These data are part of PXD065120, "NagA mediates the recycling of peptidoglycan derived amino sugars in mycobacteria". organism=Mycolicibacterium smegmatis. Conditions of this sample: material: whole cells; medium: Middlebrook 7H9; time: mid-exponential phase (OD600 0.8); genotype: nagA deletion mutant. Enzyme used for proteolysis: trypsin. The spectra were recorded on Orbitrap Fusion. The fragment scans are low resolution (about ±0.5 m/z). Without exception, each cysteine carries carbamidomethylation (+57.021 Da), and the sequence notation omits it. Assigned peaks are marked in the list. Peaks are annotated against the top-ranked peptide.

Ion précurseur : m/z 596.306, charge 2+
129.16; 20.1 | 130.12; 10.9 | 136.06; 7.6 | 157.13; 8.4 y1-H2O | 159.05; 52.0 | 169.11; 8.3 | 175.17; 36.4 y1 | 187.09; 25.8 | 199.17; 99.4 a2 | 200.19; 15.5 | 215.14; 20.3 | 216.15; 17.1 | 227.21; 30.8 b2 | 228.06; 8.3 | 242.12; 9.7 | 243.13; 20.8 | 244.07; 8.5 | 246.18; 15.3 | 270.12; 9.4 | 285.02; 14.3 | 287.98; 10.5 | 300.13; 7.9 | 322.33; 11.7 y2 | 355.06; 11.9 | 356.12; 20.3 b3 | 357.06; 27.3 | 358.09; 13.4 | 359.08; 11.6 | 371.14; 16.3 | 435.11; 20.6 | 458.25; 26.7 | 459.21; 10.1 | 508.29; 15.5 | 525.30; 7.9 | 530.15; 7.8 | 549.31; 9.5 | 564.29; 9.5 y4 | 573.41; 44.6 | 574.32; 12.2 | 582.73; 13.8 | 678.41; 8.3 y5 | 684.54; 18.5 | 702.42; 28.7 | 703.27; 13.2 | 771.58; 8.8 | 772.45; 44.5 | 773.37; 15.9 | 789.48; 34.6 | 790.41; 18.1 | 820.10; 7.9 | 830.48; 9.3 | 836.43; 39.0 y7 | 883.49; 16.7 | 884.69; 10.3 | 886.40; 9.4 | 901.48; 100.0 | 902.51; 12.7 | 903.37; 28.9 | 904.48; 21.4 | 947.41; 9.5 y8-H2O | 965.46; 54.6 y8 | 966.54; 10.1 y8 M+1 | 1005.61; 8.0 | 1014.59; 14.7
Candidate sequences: {"ILEGTNEIM(+15.99)R": "almost certain, 99%"}
PTMs: oxidation on M9; Matched intensity: 26%; Bond coverage: 6 of 9; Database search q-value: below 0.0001; Protein match: Acyl-CoA dehydrogenase (fadE9, I7G5S1); Position in protein: 362-371; Residues the ladder does not order: G4-T5, E7-I8